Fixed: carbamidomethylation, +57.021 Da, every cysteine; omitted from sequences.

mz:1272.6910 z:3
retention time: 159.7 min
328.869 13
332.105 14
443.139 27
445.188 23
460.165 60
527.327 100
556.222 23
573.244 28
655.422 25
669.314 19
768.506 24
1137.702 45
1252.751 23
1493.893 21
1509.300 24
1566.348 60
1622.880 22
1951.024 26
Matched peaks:
y5: 527.327
b4: 460.165
y11: 1137.702
b5: 573.244
b4-NH3: 443.139
y6: 655.422
y30^2: 1509.300
y7: 768.506
b5-NH3: 556.222
int. SDEI: 445.188
b6-NH3: 669.314
int. SDE: 332.105
First choice: QSDEIILFIDEVHTLIGAGAAEGAIDAANILKPALAR (confidence 90%)
Elemental formula: C170H279N45O54; Calculated mass: 3815.0469 Da; Bonds covered: 7 of 36; Order taken from the database: Q1-E4, F8-D26, A27-I30, P33-R37

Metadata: Biological source: Glycine max. Soybean seeds were inoculated with the rhizobacteria Rhizobium sp. SL42, Hydrogenophaga sp. SL48, or both, with or without Bradyrhizobium japonicum, and grown under optimal or 150 mM NaCl conditions. Leaf proteomes were compared between inoculated and control plants to study growth promotion and salt stress responses. Recorded for this sample: material: leaf; setting: growth chamber, vermiculite; time: 28 days after planting. Protease: trypsin. These spectra were measured on Q Exactive HF.